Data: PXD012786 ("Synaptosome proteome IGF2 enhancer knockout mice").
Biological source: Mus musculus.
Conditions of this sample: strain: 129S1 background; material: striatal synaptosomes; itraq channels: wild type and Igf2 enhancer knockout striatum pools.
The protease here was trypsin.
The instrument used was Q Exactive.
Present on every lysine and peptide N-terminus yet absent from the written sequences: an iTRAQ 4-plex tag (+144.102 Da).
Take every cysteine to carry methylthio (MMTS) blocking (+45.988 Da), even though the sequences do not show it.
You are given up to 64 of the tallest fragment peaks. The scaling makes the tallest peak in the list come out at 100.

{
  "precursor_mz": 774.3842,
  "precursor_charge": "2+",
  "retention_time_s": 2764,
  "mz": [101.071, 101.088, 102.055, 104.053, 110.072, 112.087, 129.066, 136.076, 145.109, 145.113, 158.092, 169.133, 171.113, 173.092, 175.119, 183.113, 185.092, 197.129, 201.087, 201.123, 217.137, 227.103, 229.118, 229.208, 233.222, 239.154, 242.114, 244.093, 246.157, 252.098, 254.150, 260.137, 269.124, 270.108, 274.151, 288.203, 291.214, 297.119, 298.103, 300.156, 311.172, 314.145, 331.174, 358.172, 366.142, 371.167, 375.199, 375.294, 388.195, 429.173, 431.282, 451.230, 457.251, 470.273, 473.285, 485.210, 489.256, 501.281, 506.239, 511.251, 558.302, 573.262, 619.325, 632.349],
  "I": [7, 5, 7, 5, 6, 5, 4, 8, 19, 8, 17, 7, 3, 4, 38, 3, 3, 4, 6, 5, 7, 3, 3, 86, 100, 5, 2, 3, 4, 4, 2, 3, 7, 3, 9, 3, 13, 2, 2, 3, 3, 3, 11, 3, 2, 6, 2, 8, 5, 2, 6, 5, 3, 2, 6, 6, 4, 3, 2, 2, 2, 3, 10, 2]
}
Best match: ADGLGGQADLMAER [99%]
Modifications: only the fixed ones; Mass error: +0.5 ppm; Cleavages seen: 8 of 13; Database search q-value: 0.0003; Protein's organism: Mus musculus; Measured neutral mass: 1546.754 Da; Order not shown by the fragments: A1-D2, G6-D9, A12-E13
Annotation: y1 = 175.119 | y3 = 375.199 | y4 = 506.239 | y5 = 619.325 | b2 = 331.174 | b3 = 388.195 | b4 = 501.281 | b5 = 558.302 | y1-NH3 = 158.092 | y3-NH3 = 358.172 | a4 = 473.285 | imm(Q) = 101.071 | imm(E) = 102.055 | imm(M) = 104.053 | imm(R-NH3) = 112.087 | whole tag = 145.109